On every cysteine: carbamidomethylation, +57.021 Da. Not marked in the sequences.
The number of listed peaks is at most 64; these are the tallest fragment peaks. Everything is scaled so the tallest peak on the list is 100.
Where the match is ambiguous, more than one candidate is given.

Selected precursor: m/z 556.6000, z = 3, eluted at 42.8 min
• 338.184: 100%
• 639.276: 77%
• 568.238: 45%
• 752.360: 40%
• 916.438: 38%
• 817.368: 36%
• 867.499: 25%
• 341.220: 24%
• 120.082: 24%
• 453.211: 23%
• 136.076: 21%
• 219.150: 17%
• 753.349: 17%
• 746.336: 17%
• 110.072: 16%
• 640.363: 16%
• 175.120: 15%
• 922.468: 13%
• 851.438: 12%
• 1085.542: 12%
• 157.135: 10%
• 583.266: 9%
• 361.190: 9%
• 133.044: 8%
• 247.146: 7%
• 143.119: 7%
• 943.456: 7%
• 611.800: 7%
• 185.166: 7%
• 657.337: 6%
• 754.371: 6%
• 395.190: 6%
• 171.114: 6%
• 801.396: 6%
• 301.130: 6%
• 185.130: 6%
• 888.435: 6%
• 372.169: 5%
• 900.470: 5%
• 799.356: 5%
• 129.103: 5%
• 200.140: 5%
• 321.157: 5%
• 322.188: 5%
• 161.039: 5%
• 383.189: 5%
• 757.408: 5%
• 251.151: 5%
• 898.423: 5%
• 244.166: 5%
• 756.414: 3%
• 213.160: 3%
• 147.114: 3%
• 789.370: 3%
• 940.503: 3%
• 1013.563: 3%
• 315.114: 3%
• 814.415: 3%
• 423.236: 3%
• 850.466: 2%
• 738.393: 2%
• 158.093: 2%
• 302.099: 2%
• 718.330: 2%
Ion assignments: y1 = 175.120, y2 = 338.184, y3 = 453.211, y4 = 568.238, y5 = 639.276, y6 = 752.360, y7 = 851.438, y8 = 922.468, y9 = 1085.542, y10++ = 611.800, b5 = 583.266, b6 = 746.336, b7 = 817.368, b8 = 916.438, y1-NH3 = 158.093, y2-NH3 = 321.157, b3-H2O = 315.114, b7-H2O = 799.356, b8-H2O = 898.423, a1 = 133.044, a7 = 789.370, int AV-CO = 143.119, int AL-CO = 157.135, int AV = 171.114, int AL = 185.130, int VL-CO = 185.166, int VL = 213.160, int LH = 251.151, int HY = 301.130, int ADD = 302.099, int ALH = 322.188, int HYA = 372.169, int TALH = 423.236, Imm-H = 110.072, Imm-Y = 136.076
First choice: CTALHYAVLADDYR (prob. 0.90)
Modifications: only the fixed ones
Molecular formula: C73H110N20O23S
Mass error: +0.5 ppm
Share of listed intensity explained: 71%
Bonds covered: 10 of 13
Protein match: Mitochondrial disaggregase (CLPB, Q9H078)
Position in protein: 267-280

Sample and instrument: Taxon: Homo sapiens. The fragmentation method was HCD.